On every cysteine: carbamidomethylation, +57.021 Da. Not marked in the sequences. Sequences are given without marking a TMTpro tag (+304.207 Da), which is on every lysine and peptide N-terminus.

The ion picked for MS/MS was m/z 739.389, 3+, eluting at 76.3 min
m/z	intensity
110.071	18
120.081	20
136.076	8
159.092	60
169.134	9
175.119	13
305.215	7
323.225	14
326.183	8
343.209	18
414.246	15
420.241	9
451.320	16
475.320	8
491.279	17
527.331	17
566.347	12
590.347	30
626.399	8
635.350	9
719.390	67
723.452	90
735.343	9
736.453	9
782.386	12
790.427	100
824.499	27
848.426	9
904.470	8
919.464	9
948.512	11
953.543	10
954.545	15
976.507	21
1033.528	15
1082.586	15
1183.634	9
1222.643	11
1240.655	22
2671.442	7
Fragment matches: y1 +R at 175.119 | y3 +PA at 343.209 | y4 +A at 414.246 | y5 +L at 527.331 | y6 +V at 626.399 | y7 +P at 723.452 | y8 +T at 824.499 | y9 +E at 953.543 | y10 +E at 1082.586 | y11 +T at 1183.634 | y12 +G at 1240.655 | b1 +D at 420.241 | b2 +A at 491.279 | b3 +V at 590.347 | b4 +E at 719.390 | b5 +A at 790.427 | b6 +W at 976.507 | b7 +G at 1033.528 | y3-NH3 at 326.183 | y12-H2O at 1222.643 | a6 at 948.512 | Imm-W at 159.092 | tag ion at 305.215
Sequences that fit:
* DAVEAWGTEETPVLAPAR [very high, 99%]
Mods: only the fixed ones | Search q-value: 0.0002 | Source protein: Biogenesis of lysosome-related organelles complex 1 subunit 3 (Bloc1s3, D4A3V6) | Location: 113-130 | Species: Rattus norvegicus

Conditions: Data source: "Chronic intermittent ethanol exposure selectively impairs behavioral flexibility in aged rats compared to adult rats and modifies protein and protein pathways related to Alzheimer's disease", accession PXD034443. The material is from Rattus norvegicus. Sample conditions: material: hippocampus; time: young adult (8 weeks old at start); tmt mix: ethanol gavage and water gavage rats; fraction: 13. enzyme=trypsin. The peptides were measured on Q Exactive HF.